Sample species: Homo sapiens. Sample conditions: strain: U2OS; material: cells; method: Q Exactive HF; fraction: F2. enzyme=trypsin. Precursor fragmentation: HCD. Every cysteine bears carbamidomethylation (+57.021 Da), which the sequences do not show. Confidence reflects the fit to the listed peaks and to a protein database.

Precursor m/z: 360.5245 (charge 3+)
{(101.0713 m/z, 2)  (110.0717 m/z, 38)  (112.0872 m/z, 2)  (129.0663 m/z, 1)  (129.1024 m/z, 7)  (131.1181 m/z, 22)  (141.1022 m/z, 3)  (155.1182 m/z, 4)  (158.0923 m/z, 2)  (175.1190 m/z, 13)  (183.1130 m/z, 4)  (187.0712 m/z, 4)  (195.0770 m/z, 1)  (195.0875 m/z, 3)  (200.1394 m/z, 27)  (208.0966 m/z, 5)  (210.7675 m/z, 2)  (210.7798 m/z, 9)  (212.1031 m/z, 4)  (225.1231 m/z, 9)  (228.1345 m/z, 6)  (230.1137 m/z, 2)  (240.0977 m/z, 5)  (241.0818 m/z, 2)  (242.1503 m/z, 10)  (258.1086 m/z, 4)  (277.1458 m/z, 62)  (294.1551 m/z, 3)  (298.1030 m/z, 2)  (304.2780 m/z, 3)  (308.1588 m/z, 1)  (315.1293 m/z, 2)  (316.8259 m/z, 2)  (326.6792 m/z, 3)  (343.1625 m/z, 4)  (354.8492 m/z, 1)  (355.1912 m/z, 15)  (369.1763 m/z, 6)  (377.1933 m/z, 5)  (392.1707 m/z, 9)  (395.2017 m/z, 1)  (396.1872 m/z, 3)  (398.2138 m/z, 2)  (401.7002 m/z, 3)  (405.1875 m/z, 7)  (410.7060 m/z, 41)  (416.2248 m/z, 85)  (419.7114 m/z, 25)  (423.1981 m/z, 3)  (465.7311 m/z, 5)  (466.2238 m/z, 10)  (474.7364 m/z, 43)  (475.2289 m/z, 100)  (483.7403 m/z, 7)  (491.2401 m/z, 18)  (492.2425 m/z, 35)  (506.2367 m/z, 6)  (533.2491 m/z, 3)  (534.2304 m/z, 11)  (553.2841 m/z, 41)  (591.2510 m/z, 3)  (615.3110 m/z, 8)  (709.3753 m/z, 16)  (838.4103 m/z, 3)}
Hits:
* LQEGVHGPSR - firm
Mods: none
Formula: C45H74N16O15
Error: -0.3 ppm
Observed mass: 1078.552 Da
Residues whose order the peaks leave open: G7-S9
Identified fragments:
{(101.0713 m/z, 2)(immonium Q)  (110.0717 m/z, 38)(immonium H)  (112.0872 m/z, 2)(immonium R-NH3)  (129.0663 m/z, 1)(unknown)  (129.1024 m/z, 7)(unknown)  (131.1181 m/z, 22)(unknown)  (141.1022 m/z, 3)(unknown)  (155.1182 m/z, 4)(unknown)  (158.0923 m/z, 2)(y1-NH3)  (175.1190 m/z, 13)(y1)  (183.1130 m/z, 4)(unknown)  (187.0712 m/z, 4)(internal EG)  (195.0770 m/z, 1)(unknown)  (195.0875 m/z, 3)(internal HG)  (200.1394 m/z, 27)(unknown)  (208.0966 m/z, 5)(unknown)  (210.7675 m/z, 2)(unknown)  (210.7798 m/z, 9)(unknown)  (212.1031 m/z, 4)(unknown)  (225.1231 m/z, 9)(b2-NH3)  (228.1345 m/z, 6)(unknown)  (230.1137 m/z, 2)(internal QE-CO)  (240.0977 m/z, 5)(internal QE-H2O)  (241.0818 m/z, 2)(unknown)  (242.1503 m/z, 10)(b2)  (258.1086 m/z, 4)(internal QE)  (277.1458 m/z, 62)(y5(2+))  (294.1551 m/z, 3)(internal GVH)  (298.1030 m/z, 2)(unknown)  (304.2780 m/z, 3)(unknown)  (308.1588 m/z, 1)(unknown)  (315.1293 m/z, 2)(internal QEG)  (316.8259 m/z, 2)(unknown)  (326.6792 m/z, 3)(y6(2+))  (343.1625 m/z, 4)(unknown)  (354.8492 m/z, 1)(precursor-NH3(3+))  (355.1912 m/z, 15)(y7(2+))  (369.1763 m/z, 6)(unknown)  (377.1933 m/z, 5)(unknown)  (392.1707 m/z, 9)(unknown)  (395.2017 m/z, 1)(unknown)  (396.1872 m/z, 3)(unknown)  (398.2138 m/z, 2)(y4-H2O)  (401.7002 m/z, 3)(unknown)  (405.1875 m/z, 7)(unknown)  (410.7060 m/z, 41)(y8-H2O(2+))  (416.2248 m/z, 85)(y4)  (419.7114 m/z, 25)(y8(2+))  (423.1981 m/z, 3)(internal EGVH)  (465.7311 m/z, 5)(unknown)  (466.2238 m/z, 10)(unknown)  (474.7364 m/z, 43)(y9-H2O(2+))  (475.2289 m/z, 100)(y9-NH3(2+))  (483.7403 m/z, 7)(y9(2+))  (491.2401 m/z, 18)(unknown)  (492.2425 m/z, 35)(unknown)  (506.2367 m/z, 6)(unknown)  (533.2491 m/z, 3)(unknown)  (534.2304 m/z, 11)(unknown)  (553.2841 m/z, 41)(y5)  (591.2510 m/z, 3)(unknown)  (615.3110 m/z, 8)(unknown)  (709.3753 m/z, 16)(y7)  (838.4103 m/z, 3)(y8)}